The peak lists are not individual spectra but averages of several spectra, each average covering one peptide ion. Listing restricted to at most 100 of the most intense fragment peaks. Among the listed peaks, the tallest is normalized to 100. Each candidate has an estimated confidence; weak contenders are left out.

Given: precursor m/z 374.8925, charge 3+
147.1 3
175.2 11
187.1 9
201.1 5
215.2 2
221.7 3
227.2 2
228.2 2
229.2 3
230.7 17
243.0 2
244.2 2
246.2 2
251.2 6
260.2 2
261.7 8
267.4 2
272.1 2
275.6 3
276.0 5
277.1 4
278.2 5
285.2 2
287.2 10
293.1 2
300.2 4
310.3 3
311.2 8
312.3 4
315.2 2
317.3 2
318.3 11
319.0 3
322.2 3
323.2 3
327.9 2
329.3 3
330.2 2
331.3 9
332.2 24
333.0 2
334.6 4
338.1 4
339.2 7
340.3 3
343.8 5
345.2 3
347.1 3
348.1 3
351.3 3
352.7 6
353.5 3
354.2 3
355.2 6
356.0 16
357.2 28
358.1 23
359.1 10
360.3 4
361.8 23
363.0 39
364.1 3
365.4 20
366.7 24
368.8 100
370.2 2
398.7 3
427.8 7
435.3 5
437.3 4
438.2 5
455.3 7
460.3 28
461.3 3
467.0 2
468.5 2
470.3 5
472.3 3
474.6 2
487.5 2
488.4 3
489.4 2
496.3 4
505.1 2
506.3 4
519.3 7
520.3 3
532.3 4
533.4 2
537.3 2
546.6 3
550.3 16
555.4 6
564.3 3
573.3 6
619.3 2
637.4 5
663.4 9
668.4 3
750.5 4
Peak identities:
175.2,y1
187.1,y3^2
460.3,y4
230.7,y4^2
573.3,y5
287.2,y5^2
251.2,b2
338.1,b3
437.3,b4
550.3,b5
663.4,b6
332.2,b6^2
750.5,b7
366.7,b7-H2O^2
368.8,p-H2O^3
461.3,y4 iso1
Plausible peptides: {"IHSVILSPTR": "secure"}
Monoisotopic mass: 1121.6557 Da
Species: Schizosaccharomyces pombe
Residues whose order the peaks leave open: I1-H2, P8-T9

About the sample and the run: The biological material was derived from Schizosaccharomyces pombe. Fragmentation: CID. Fragment m/z values are accurate only to about 0.5.